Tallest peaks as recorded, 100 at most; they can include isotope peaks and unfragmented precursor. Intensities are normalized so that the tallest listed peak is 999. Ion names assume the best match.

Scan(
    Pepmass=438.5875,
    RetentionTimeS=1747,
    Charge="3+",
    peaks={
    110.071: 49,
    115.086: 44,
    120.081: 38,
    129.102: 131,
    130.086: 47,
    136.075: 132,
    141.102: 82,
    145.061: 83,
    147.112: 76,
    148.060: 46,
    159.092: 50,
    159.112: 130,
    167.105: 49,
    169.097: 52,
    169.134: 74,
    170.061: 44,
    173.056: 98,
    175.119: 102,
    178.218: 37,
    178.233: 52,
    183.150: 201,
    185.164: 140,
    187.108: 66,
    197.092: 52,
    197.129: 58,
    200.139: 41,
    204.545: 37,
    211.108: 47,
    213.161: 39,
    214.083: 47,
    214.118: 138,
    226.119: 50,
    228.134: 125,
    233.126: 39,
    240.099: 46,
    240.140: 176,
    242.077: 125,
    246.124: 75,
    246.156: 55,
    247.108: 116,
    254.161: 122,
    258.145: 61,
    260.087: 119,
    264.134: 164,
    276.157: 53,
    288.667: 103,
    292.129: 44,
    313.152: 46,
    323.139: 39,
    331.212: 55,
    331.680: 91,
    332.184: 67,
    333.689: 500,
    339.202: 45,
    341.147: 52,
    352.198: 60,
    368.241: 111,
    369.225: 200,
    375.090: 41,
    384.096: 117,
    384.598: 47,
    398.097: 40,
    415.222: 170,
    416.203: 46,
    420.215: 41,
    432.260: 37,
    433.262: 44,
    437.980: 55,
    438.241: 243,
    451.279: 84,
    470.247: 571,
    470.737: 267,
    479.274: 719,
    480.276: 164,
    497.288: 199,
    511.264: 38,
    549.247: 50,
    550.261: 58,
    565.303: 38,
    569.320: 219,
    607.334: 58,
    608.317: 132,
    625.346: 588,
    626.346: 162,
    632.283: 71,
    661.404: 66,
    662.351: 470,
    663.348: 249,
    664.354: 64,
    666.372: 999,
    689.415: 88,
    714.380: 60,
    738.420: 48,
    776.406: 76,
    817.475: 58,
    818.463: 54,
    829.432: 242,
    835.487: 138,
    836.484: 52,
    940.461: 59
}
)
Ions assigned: b3-H2O^2 (167.105) | y1 (175.119) | b4^2 (240.140) | b2 (254.161) | b5^2 (288.667) | int(QPI) (339.202) | y3-NH3 (352.198) | y3 (369.225) | a4 (451.279) | b4 (479.274) | b4 isotope (480.276) | y4 (497.288) | y5-NH3 (608.317) | y5 (625.346) | y5 isotope (626.346) | b6 (689.415) | y6 (738.420) | b7 (817.475) | y7-NH3 (818.463) | y7 (835.487) | y7 isotope (836.484)
Candidate: RPPQPIQQPPR [0.99]
Calculated monoisotopic mass: 1312.7364 Da; Precursor error: +3.2 ppm; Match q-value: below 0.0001; Source protein: Disintegrin and metalloproteinase domain-containing protein 10 (Adam10, O35598); Residues: 725-735; Taxon: Mus musculus; Measured neutral mass: 1312.741 Da
Another precursor seems to contribute: DGSVQYPVSHAR, charge 3, m/z 439.22; its peaks: b2 (173.056) | y2 (246.156) | b3 (260.087) | y4 (470.247) | y5 (569.320) | y6 (666.372) | y7 (829.432)

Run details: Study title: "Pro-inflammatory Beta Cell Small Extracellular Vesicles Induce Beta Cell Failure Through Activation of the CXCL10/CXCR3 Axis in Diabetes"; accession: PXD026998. organism=Mus musculus. Conditions of this sample: strain: MIN6; material: small extracellular vesicles from beta cells. Proteolysis: trypsin. Note that the data were acquired on Orbitrap Fusion Lumos with HCD fragmentation.